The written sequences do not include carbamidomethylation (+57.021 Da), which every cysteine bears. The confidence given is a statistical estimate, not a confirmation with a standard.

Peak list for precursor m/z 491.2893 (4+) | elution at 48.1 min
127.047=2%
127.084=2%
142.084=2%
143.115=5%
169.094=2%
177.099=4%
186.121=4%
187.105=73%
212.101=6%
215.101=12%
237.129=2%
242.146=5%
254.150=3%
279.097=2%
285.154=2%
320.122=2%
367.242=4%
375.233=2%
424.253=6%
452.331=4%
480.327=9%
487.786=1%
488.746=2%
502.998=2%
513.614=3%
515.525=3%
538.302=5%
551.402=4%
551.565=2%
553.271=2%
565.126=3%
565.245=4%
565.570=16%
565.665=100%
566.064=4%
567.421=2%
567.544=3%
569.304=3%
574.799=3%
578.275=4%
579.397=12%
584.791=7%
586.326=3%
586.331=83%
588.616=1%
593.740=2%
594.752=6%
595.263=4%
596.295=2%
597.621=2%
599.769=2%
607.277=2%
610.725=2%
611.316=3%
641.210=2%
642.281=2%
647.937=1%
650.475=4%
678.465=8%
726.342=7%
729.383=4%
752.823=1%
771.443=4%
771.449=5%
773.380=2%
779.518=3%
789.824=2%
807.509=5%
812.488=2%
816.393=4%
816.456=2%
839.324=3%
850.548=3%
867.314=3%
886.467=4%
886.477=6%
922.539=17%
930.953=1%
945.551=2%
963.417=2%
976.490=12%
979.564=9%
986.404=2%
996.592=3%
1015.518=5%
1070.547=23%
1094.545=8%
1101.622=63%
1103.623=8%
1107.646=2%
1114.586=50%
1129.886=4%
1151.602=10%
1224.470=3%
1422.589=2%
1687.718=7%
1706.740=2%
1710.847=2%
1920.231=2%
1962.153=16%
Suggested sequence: IRRPLIVVEDGKPNISR 90%
Modified residues: none; Formula: C86H152N28O24; Calculated mass: 1961.1534 Da; Precursor mass error: -12.9 ppm; Matched intensity: 23%; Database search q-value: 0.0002; Measured neutral mass: 1961.128 Da; Order not shown by the fragments: I1-V7, G11-K12, P13-N14, I15-R17
Peak assignments: y5-NH3 2+ at 285.154, y3 at 375.233, internal RPLI at 480.327, y5-NH3 at 569.304, y5 at 586.331, y7 at 771.449, y8 at 886.477, y9 at 1015.518, y10 at 1114.586, prec at 1962.153

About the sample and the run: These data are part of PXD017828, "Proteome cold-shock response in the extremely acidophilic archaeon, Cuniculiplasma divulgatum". Organism: Cuniculiplasma divulgatum. Sample conditions: strain: S5 (JCM 30642T); material: cells; medium: modified DSMZ medium 88. Cleaved with trypsin.